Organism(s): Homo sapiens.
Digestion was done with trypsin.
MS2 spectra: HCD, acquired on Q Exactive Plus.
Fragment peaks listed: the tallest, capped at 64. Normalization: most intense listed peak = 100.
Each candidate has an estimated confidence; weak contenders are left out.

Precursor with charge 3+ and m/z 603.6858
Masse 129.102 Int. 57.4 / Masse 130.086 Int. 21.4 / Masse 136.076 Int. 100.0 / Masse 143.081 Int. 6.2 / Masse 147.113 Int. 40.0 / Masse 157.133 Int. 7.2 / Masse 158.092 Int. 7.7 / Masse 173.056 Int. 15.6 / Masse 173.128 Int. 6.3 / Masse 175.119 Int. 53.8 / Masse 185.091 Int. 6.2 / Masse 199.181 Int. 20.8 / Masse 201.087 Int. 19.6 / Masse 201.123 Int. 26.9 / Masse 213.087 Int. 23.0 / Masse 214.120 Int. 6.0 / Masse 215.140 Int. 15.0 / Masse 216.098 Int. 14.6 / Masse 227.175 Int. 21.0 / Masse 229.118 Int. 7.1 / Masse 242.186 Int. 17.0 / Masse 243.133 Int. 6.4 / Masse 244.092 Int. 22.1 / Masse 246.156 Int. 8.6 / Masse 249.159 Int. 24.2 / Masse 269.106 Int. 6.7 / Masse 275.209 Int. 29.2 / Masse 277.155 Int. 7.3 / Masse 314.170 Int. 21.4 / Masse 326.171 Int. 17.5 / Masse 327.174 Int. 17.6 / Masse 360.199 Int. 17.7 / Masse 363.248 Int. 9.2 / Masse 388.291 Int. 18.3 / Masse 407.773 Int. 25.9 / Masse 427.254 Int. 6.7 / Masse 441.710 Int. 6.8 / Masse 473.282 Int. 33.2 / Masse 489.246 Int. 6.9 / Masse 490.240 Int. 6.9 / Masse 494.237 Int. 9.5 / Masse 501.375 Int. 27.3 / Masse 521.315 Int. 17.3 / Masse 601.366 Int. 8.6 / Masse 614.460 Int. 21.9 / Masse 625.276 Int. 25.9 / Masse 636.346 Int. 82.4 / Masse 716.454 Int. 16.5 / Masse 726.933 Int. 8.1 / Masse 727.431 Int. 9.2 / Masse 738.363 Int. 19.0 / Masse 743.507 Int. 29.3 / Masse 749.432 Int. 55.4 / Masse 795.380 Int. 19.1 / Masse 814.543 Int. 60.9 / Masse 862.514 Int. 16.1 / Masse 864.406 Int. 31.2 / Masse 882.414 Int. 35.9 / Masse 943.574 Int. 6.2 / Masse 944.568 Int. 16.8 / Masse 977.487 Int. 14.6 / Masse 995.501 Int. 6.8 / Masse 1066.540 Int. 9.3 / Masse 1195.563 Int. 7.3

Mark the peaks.
- 147.113: y1 +K
- 275.209: y2 +K
- 388.291: y3 +L
- 501.375: y4 +L
- 614.460: y5 +I
- 743.507: y6 +E
- 814.543: y7 +A
- 407.773: y7++
- 726.933: y13++
- 173.056: b2 +DG
- 244.092: b3 +A
- 494.237: b5 +LH
- 625.276: b6 +M
- 738.363: b7 +I
- 795.380: b8 +G
- 882.414: b9 +S
- 441.710: b9++
- 995.501: b10 +L
- 1066.540: b11 +A
- 129.102: y1-H2O
- 130.086: y1-NH3
- 363.248: y6-H2O++
- 864.406: b9-H2O
- 977.487: b10-H2O
- 489.246: b10-H2O++
- 216.098: a3
- 173.128: int. SL-CO
- 199.181: int. IL-CO
- 201.087: int. AE
- 201.123: int. SL
- 215.140: int. EI-CO
- 227.175: int. IL
- 242.186: int. LK
- 243.133: int. EI
- 269.106: int. HM
- 314.170: int. LAE
- 427.254: int. LAEI
- 727.431: y13++ iso1

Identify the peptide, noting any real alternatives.
DGALHMIGSLAEILLKK, very high, 99%
Likely also present: LYNTLDDLLLYINAR, charge 3, m/z 604.00; its peaks: y1 175.119, y2 246.156, b2 277.155, y3 360.199, y4 473.282, y5 636.346, y6 749.432, y7 862.514